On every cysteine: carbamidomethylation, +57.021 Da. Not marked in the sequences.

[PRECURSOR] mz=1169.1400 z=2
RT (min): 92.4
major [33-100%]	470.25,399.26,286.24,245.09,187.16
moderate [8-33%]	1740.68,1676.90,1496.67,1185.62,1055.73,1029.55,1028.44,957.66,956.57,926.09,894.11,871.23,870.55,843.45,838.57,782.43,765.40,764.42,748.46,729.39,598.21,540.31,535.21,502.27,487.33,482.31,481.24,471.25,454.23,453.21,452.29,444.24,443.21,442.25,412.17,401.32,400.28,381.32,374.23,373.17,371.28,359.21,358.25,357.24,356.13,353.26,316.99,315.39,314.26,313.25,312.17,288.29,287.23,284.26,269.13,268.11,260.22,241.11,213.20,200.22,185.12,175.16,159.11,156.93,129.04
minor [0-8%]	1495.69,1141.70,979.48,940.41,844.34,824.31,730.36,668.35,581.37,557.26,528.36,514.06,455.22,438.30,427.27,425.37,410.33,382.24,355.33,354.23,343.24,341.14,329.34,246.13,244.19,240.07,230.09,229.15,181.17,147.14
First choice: SVVLAQPM(ox)PDVEVLNGGLEILK 0.99
Theoretical neutral mass: 2336.2661 Da; Mass error: -0.3 ppm; Share of listed intensity explained: 41%; Observed mass: 2336.265 Da
Peak identities:
- y1-H2O, 129.04
- y1, 147.14
- a2, 159.11
- b2, 187.16
- y2, 260.22
- b3-H2O, 268.11
- b3, 286.24
- a4, 371.28
- y3, 373.17
- b4-H2O, 381.32
- b4, 399.26
- b4 iso1, 400.28
- a5, 442.25
- b5-H2O, 452.29
- b5, 470.25
- b5 iso1, 471.25
- y4, 502.27
- b6-NH3, 581.37
- b6, 598.21
- y7, 729.39
- y14++, 748.46
- b8-H2O, 824.31
- y8, 843.45
- y8 iso1, 844.34
- y16++, 870.55
- y9, 956.57
- y10, 1055.73
- y14, 1495.69

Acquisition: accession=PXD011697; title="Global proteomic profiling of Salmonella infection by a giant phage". The sample material stems from Salmonella phage SPN3US. Recorded for this sample: material: cells; medium: M9CA medium with glucose. Digest: trypsin. Which instrument? Orbitrap Fusion Lumos. Expect fragment mass errors of up to 0.5 m/z.